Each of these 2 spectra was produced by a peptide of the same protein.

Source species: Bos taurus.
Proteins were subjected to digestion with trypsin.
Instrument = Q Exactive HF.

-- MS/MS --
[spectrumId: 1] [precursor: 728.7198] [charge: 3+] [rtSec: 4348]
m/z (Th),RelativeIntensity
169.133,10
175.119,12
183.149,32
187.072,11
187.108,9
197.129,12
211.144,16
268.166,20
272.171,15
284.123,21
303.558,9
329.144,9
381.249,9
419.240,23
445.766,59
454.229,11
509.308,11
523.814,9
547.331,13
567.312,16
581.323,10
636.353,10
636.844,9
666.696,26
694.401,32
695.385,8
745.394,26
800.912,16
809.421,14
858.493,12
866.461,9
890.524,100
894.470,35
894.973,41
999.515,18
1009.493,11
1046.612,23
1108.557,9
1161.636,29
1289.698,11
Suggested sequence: ADPLGLQAEQDGVPVFKFPR - 0.99
Peak annotations: 169.13 -> int. VP-CO, 175.12 -> y1, 183.15 -> int. PL-CO, 187.07 -> b2, 197.13 -> int. VP, 211.14 -> int. PL, 268.17 -> int. PLG, 272.17 -> y2, 284.12 -> b3, 329.14 -> int. QAE, 381.25 -> int. PLGL, 419.24 -> y3, 445.77 -> y7++, 454.23 -> b5, 509.31 -> int. PLGLQ, 523.81 -> y9++, 547.33 -> y4, 567.31 -> b6, 581.32 -> y10++, 636.35 -> y11-H2O++, 636.84 -> y11-NH3++, 666.70 -> y18+++, 694.40 -> y5, 745.39 -> y13++, 800.91 -> y14-NH3++, 809.42 -> y14++, 890.52 -> y7, 894.47 -> y16++, 894.97 -> y16++ M+1, 1046.61 -> y9, 1161.64 -> y10, 1289.70 -> y11

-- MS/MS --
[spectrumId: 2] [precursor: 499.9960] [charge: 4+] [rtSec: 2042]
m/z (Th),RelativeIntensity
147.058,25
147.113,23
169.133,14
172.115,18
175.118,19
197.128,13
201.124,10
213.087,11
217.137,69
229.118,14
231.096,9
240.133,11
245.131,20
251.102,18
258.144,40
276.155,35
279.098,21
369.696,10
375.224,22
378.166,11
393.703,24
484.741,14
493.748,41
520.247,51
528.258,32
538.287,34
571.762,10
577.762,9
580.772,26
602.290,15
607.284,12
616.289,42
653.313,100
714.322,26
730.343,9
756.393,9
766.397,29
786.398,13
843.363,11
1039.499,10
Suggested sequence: LRGGDKETEC[Propionamide]AIDYVEK - 0.99
Peak annotations: 147.11 -> y1, 201.12 -> int. ID-CO, 213.09 -> int. ET-H2O, 229.12 -> int. ID, 231.10 -> int. ET, 251.10 -> int. DY-CO, 258.14 -> y2-H2O, 276.16 -> y2, 279.10 -> int. DY, 369.70 -> b7-H2O++, 375.22 -> y3, 378.17 -> int. DYV, 484.74 -> b9-H2O++, 493.75 -> b9++, 538.29 -> y4, 571.76 -> b10-H2O++, 580.77 -> b10++, 607.28 -> b11-H2O++, 616.29 -> b11++, 653.31 -> y5, 730.34 -> b13++, 756.39 -> b7, 766.40 -> y6

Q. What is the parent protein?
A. 10-formyltetrahydrofolate dehydrogenase (ALDH1L1, E1BMG9).

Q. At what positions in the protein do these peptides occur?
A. ADPLGLQAEQDGVPVFKFPR (39-58), LRGGDKETECAIDYVEK (395-411).

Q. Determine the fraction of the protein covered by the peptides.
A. Out of 902 residues, 37; that is 4%.